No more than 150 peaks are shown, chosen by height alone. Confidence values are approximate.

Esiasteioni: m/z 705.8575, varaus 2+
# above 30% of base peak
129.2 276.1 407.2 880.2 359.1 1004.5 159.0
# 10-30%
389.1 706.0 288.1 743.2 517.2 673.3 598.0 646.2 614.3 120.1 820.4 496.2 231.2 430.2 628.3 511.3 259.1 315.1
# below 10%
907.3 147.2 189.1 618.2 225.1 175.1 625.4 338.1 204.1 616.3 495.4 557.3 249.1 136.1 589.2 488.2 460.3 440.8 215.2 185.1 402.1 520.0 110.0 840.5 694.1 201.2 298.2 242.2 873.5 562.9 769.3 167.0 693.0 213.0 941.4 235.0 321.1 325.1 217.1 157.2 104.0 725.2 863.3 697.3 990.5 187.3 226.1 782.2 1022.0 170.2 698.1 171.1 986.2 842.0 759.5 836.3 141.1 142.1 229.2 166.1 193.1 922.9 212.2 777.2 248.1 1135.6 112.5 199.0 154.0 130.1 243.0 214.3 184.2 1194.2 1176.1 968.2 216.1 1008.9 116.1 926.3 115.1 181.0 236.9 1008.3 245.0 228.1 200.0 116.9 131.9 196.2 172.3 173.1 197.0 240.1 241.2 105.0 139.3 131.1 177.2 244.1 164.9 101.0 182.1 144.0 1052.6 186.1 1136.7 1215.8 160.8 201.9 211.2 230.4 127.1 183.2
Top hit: FKMPSFGVSAPDK [firm, 99%]
Error: -0.6 ppm | Bonds covered: 10 of 12 | Precursor neutral mass: 1409.700 Da
Fragment ions: imm(M) (104.0), y1-H2O (129.2), y1 (147.2), a2 (248.1), b2-NH3 (259.1), b2 (276.1), y3 (359.1), b3-H2O (389.1), b3 (407.2), y4 (430.2), y5 (517.2), y6 (616.3), y7 (673.3), y8 (820.4), y9 (907.3), y10 (1004.5)

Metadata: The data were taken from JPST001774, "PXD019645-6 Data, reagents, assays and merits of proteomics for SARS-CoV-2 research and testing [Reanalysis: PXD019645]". Proteins were cut into peptides with trypsin. For these measurements the instrument was Orbitrap Fusion Lumos. Fragment masses are of low resolution, good to about 0.5 m/z.